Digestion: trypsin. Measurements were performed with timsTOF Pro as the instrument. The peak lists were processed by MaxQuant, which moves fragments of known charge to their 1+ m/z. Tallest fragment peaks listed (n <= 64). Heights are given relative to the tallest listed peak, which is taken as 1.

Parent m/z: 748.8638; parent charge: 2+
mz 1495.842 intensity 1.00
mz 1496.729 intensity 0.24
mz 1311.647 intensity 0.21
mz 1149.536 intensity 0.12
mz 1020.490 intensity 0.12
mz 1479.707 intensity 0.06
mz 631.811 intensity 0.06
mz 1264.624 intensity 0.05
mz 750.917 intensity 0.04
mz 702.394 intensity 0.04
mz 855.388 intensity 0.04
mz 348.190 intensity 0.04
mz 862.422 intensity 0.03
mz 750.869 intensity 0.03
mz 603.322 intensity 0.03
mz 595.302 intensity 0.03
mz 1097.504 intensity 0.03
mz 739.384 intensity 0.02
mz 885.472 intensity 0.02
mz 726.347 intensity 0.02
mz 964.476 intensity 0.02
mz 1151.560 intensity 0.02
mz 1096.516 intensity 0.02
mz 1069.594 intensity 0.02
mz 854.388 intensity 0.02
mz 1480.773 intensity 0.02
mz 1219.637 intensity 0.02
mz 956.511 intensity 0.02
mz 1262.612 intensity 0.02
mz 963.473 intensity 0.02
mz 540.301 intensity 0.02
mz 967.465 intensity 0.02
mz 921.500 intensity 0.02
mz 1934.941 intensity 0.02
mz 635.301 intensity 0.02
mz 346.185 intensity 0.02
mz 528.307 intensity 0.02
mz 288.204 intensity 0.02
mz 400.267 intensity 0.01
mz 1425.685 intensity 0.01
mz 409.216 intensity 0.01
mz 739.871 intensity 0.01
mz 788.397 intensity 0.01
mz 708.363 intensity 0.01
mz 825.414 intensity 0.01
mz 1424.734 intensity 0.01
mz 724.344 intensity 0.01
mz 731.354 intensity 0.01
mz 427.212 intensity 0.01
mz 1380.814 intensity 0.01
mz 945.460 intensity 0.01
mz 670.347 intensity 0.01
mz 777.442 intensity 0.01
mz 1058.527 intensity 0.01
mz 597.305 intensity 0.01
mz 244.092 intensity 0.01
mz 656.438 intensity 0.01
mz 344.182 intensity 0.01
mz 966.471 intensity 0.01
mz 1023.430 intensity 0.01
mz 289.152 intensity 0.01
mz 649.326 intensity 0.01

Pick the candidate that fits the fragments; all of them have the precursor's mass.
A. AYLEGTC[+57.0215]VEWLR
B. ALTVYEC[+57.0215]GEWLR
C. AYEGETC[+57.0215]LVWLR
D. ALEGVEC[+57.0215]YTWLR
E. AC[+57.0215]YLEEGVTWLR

A, which is AYLEGTC[+57.0215]VEWLR.

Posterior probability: 0.99
Fragment assignments:
1149.536	y9
1020.490	y8
631.811	y10++
702.394	y5
348.190	b3
862.422	y6
603.322	y4
1262.612	y10
963.473	y7
635.301	b6
288.204	y2
1425.685	y11
739.871	prec-H2O++
945.460	y7-H2O
1023.430	b9